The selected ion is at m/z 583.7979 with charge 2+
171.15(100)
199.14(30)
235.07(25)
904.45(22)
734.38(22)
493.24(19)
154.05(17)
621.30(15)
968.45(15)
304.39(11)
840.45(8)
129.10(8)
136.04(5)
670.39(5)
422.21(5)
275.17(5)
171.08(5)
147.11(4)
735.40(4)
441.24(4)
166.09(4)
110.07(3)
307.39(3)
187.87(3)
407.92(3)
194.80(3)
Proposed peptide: VVSM[Oxidation]LQSMQK, probability 0.99
Modified residues: oxidation on M4; Molecular formula: C48H87N13O16S2; Calculated monoisotopic mass: 1165.5835 Da; Matched intensity: 76%; Measured neutral mass: 1165.581 Da
Identified fragments: [(171.15, "a2"), (199.14, "b2"), (235.07, "internal SM[Oxidation]"), (904.45, "y8-64"), (734.38, "y6"), (493.24, "y4"), (621.30, "y5"), (968.45, "y8"), (129.10, "y1-18"), (275.17, "y2"), (147.11, "y1")]

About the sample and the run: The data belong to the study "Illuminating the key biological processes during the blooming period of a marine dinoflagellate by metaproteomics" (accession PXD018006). The sample was taken from Prorocentrum donghaiense. Recorded for this sample: material: cells (field phytoplankton); setting: coastal sea, dinoflagellate bloom area; extract: tryptic peptides, high-pH reversed-phase fraction. Protease for the digest: trypsin. Acquisition details: instrument Q Exactive HF, fragmentation HCD.